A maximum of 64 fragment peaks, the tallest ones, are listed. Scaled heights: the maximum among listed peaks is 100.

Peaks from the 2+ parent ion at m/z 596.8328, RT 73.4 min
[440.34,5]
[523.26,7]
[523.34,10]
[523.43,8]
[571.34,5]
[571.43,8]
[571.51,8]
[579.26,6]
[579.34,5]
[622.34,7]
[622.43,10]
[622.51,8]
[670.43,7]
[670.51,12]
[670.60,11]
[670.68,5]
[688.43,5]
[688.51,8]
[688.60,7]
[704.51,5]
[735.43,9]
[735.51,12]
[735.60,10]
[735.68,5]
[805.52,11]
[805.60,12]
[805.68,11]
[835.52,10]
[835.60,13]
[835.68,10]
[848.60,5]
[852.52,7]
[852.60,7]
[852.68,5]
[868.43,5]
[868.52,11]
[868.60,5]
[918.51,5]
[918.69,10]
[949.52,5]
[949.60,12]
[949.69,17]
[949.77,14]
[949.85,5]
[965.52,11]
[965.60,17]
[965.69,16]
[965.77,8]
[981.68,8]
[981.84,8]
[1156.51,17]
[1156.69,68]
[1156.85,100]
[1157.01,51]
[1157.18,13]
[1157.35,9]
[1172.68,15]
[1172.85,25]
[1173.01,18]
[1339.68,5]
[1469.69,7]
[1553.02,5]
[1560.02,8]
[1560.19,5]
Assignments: y4 = 523.34; y5 +V = 622.43; y6 +L = 735.51; y7 +L = 848.60; y8 +T = 949.69; b5 = 571.43; b6 +V = 670.51; b4-H2O = 440.34
Putative IDs:
  [Carbamidomethyl]-VSTLLVFDNK (prob. 35%)

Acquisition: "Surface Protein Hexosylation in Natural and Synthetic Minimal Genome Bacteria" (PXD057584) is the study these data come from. Organisms in this study: Mycoplasmoides genitalium G37 and Mycoplasma mycoides subsp. capri str. GM12. The sample: strain: JCVI-Syn3A; material: membrane-enriched cell fraction; genotype: synthetic minimal genome; medium: SP4 medium with 3 mg/mL maltose; time: stationary phase; extract: trypsin/Lys-C digest, C18 cleanup. Protease for the digest: trypsin. Recorded on LTQ Orbitrap Velos Pro. Fragments were measured at unit resolution, so match them within 0.5 m/z.